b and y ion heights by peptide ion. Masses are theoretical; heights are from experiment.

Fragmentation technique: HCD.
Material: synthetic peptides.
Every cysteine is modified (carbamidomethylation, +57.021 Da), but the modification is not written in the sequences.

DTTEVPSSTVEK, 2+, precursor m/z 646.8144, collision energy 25
1) m/z 217.082 (I 4) b2
2) m/z 276.155 (I 1) y2
3) m/z 318.130 (I 2) b3
4) m/z 374.198 (I 2) y7²⁺
5) m/z 423.732 (I 2) y8²⁺
6) m/z 447.172 (I 21) b4
7) m/z 538.777 (I 3) y10²⁺
8) m/z 546.241 (I 13) b5
9) m/z 650.336 (I 1) y6
10) m/z 747.388 (I 100) y7
11) m/z 846.457 (I 21) y8
12) m/z 975.499 (I 10) y9
13) m/z 1076.547 (I 7) y10

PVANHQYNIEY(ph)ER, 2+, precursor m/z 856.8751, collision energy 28
1) m/z 175.119 (I 34) y1
2) m/z 197.128 (I 24) b2
3) m/z 268.166 (I 11) b3
4) m/z 304.162 (I 10) y2
5) m/z 382.208 (I 27) b4
6) m/z 519.267 (I 50) b5
7) m/z 547.191 (I 31) y3
8) m/z 647.326 (I 37) b6
9) m/z 666.274 (I 53) y9²⁺
10) m/z 676.234 (I 28) y4
11) m/z 723.296 (I 33) y10²⁺
12) m/z 758.814 (I 100) y11²⁺
13) m/z 789.318 (I 9) y5
14) m/z 810.389 (I 11) b7
15) m/z 903.361 (I 33) y6
16) m/z 1037.516 (I 9) b9
17) m/z 1066.424 (I 97) y7
18) m/z 1166.559 (I 21) b10
19) m/z 1194.483 (I 11) y8
20) m/z 1331.542 (I 34) y9
21) m/z 1445.585 (I 7) y10

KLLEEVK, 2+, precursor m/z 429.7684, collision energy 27
1) m/z 147.113 (I 53) y1
2) m/z 242.186 (I 14) b2
3) m/z 246.181 (I 100) y2
4) m/z 355.270 (I 5) b3
5) m/z 375.224 (I 12) y3
6) m/z 484.313 (I 3) b4
7) m/z 504.266 (I 16) y4
8) m/z 613.356 (I 19) b5
9) m/z 617.350 (I 78) y5
10) m/z 712.424 (I 10) b6
11) m/z 730.435 (I 74) y6

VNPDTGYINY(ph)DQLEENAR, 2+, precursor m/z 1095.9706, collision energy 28
1) m/z 175.119 (I 2) y1
2) m/z 214.119 (I 9) b2
3) m/z 360.199 (I 3) y3
4) m/z 489.242 (I 8) y4
5) m/z 618.284 (I 10) y5
6) m/z 722.809 (I 3) y11²⁺
7) m/z 731.368 (I 4) y6
8) m/z 747.331 (I 4) b7
9) m/z 859.427 (I 8) y7
10) m/z 860.415 (I 3) b8
11) m/z 883.375 (I 8) y14²⁺
12) m/z 974.458 (I 9) b9
13) m/z 989.415 (I 100) y16²⁺
14) m/z 1217.487 (I 9) b10
15) m/z 1331.526 (I 38) y10
16) m/z 1444.610 (I 24) y11
17) m/z 1607.674 (I 3) y12
18) m/z 1664.695 (I 13) y13
19) m/z 1765.743 (I 4) y14